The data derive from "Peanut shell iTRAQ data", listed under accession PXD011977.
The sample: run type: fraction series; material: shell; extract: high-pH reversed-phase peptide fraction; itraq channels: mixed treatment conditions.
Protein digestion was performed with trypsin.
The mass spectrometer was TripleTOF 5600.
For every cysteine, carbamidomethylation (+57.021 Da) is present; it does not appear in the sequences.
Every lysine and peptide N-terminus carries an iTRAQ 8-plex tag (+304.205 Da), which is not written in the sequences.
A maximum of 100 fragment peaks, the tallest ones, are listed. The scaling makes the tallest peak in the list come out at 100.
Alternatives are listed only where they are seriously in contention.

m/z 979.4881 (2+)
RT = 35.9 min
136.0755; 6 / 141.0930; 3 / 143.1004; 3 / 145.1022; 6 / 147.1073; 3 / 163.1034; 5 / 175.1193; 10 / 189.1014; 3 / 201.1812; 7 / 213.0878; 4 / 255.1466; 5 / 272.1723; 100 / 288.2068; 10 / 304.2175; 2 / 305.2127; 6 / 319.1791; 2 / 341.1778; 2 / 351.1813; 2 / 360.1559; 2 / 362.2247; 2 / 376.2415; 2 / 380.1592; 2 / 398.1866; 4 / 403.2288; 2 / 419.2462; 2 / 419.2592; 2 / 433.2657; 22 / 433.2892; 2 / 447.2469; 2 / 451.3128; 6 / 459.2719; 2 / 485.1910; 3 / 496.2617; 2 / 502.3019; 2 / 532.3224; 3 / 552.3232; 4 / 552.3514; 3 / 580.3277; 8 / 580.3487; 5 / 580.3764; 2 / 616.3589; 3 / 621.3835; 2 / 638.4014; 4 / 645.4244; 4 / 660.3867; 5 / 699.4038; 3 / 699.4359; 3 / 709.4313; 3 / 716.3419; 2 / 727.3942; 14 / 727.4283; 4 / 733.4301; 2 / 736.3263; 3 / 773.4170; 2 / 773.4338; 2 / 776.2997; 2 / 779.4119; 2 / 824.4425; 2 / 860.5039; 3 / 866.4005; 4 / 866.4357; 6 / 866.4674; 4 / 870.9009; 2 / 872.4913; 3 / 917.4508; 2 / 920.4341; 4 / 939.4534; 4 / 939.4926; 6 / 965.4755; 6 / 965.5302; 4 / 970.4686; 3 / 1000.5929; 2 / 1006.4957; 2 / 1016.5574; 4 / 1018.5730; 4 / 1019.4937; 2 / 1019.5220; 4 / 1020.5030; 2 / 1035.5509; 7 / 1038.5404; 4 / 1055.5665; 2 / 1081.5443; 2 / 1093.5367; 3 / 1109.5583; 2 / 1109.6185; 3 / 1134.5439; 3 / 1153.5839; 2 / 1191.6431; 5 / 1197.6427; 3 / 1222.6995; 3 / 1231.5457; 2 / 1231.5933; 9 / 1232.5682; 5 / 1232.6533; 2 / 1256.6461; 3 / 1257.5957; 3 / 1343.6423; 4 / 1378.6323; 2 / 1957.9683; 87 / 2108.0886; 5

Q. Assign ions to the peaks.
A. 175.1193 = y_1, 272.1723 = y_2, 736.3263 = y_6, 920.4341 = y_8, 1019.5220 = y_9, 1134.5439 = y_10, 1231.5933 = y_11, 433.2657 = b_1, 580.3487 = b_2, 727.3942 = b_3, 939.4926 = b_5, 1038.5404 = b_6, 1222.6995 = b_8, 255.1466 = y_2-17, 552.3514 = a_2, 699.4038 = a_3, 360.1559 = FPD internal, 136.0755 = immonium Y, 305.2127 = whole tag

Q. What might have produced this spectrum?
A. QFFPDVAIGYEDPR (very high, 99%)

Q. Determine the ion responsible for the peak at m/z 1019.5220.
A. m/z 1019.5220 is assigned as y_9, that is, the last 9 residues (VAIGYEDPR), charge 1+.

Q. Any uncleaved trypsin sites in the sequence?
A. None were missed.

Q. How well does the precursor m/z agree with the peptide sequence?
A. Against the calculated m/z of 979.5017, the error is -13.9 ppm.